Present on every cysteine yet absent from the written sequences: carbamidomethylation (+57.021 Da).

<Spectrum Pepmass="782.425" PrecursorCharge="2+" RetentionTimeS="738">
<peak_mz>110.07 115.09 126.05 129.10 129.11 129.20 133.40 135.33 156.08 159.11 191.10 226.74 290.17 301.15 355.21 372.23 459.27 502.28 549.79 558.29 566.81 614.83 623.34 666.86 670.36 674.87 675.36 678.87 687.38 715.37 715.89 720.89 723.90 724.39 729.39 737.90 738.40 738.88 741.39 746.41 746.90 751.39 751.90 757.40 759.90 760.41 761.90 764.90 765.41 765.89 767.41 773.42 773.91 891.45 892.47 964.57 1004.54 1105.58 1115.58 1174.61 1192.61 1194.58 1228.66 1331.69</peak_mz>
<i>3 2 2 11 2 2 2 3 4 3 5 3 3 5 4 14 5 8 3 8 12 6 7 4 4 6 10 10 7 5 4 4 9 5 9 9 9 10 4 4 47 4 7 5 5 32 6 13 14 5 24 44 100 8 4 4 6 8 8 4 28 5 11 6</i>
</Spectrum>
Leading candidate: SKRSTISSREIQTA
Estimated confidence: very strong, 99%
PTMs: none | Elemental formula: C63H114N22O24 | Calculated monoisotopic mass: 1562.8376 Da | Backbone bonds with an ion: 10 of 13 | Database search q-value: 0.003 | Protein match: Histone H2B type 1-A (H2BC1, Q96A08) | Organism: Homo sapiens | Measured neutral mass: 1562.835 Da | Cleavage: one end was not made by the enzyme
Identified fragments:
- 773.91: parent-NH3²⁺
- 773.42: parent-H2O²⁺
- 1192.61: y11
- 372.23: b3
- 566.81: b10²⁺
- 1228.66: b11-NH3
- 678.87: b12-NH3²⁺
- 738.40: b13²⁺ M+1
- 729.39: b13-NH3²⁺
- 737.90: b13²⁺
- 1115.58: b10-NH3
- 1105.58: y10
- 891.45: y8
- 558.29: b10-NH3²⁺
- 502.28: b9²⁺
- 687.38: b12²⁺
- 623.34: b11²⁺
- 1331.69: y12-NH3
- 1004.54: y9
- 674.87: y12²⁺
- 614.83: b11-NH3²⁺
- 191.10: y2
- 301.15: y3-H2O
- 459.27: b4
- 1174.61: y11-H2O
- 355.21: b3-NH3
- 129.11: R immonium

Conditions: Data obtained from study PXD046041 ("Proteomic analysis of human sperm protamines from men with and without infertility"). Species sampled: Homo sapiens. Conditions of this sample: material: sperm; extract: acid-extracted protamines, gel bands of protamine 1 and 2. Proteins were cut into peptides with chymotrypsin. Acquired on Orbitrap Fusion Lumos.